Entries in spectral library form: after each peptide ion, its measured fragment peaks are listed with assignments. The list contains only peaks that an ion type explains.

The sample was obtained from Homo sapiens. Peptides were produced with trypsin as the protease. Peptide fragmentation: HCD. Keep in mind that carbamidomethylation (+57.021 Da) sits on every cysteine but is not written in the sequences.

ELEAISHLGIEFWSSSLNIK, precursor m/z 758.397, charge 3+
120.081 31 immonium F
129.102 3 y1-H2O
130.086 4 y1-NH3
147.113 7 y1
159.092 49 immonium W
201.087 10 int. EA
215.139 28 a2
225.098 4 int. SH
225.123 15 b2-H2O
228.134 3 int. LN
243.134 12 b2
249.123 4 int. EF-CO
260.197 7 y2
277.118 3 int. EF
306.160 8 int. FW-CO
315.167 3 int. SLN
334.155 11 int. FW
338.182 5 int. ISH
354.166 15 b3-H2O
357.213 5 y3-NH3
372.177 3 b3
374.239 14 y3
395.202 3 int. SHLG
425.202 21 b4-H2O
443.212 4 b4
459.241 5 y8-NH3 2+
467.753 3 y8 2+
487.325 11 y4
538.286 6 b5-H2O
574.356 20 y5
596.815 3 b11 2+
661.388 44 y6
730.409 5 y7-H2O
748.419 100 y7
762.377 4 b7-H2O
780.391 3 b7
859.449 5 y15 2+
875.460 5 b8-H2O
893.474 5 b8
916.488 5 y8-H2O
917.477 3 y8-NH3
932.483 14 b9-H2O
934.499 39 y8
950.493 10 b9
1016.033 5 y18 2+
1016.530 8 y18 2+ isotope
1045.566 10 b10-H2O
1063.574 8 b10
1081.567 15 y9
1174.609 17 b11-H2O
1192.620 12 b11
1210.609 5 y10
1321.678 9 b12-H2O
1339.688 8 b12
Probability: 0.99